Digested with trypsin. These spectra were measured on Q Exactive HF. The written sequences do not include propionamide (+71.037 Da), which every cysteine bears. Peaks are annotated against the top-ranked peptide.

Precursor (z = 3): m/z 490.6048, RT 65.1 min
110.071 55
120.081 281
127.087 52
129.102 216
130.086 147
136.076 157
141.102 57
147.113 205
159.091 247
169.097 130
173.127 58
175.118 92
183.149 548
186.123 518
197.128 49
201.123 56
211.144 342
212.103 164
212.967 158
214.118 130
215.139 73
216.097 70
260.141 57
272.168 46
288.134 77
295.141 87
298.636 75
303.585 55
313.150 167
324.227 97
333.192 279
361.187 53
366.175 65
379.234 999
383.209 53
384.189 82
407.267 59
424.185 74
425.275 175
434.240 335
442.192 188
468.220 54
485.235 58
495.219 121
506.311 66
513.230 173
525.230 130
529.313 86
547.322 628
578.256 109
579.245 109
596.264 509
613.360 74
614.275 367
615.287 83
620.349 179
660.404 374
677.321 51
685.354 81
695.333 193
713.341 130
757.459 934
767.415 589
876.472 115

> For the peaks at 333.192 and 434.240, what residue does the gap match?
Observed 101.048, residue mass 101.048, matched to threonine (T).

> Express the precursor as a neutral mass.
By the relation M = (m/z − 1.00728) × 3, M is 1468.793 Da.

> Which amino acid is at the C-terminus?
Lysine [K].

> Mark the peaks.
379.23 [y6++], 757.46 [y6+], 547.32 [y4+], 183.15 [int(PL-CO)], 596.26 [b6-H2O+], 660.40 [y5+], 614.28 [b6+], 211.14 [int(PL)], 434.24 [y3+], 333.19 [y2+], 159.09 [imm W], 129.10 [y1-H2O+], 147.11 [y1+], 695.33 [b7-H2O+], 442.19 [int(PNTE)], 425.28 [int(PLLT)], 513.23 [b5+], 313.15 [int(PNT)], 212.10 [int(PN)], 130.09 [y1-NH3+], 169.10 [b2+], 713.34 [b7+], 495.22 [b5-H2O+], 324.23 [int(PLL)], 295.14 [int(PNT-H2O)], 529.31 [y4-H2O+], 384.19 [b4+], 685.35 [a7+], 288.13 [int(TW)], 215.14 [int(LT)], 216.10 [int(NT)], 366.18 [b4-H2O+], 485.24 [a5+], 173.13 [int(TV-CO)], 141.10 [a2+], 260.14 [int(TW-CO)], 201.12 [int(TV)], 197.13 [int(VP)]

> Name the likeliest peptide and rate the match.
APNTETVPLLTWK
Conf.: 0.99
Competing matches: none close
Likely also present: NVFNALFR [z=2] - 175.12 [y1+], 214.12 [b2+], 361.19 [b3+], 506.31 [y4+], 620.35 [y5+], 767.42 [y6+]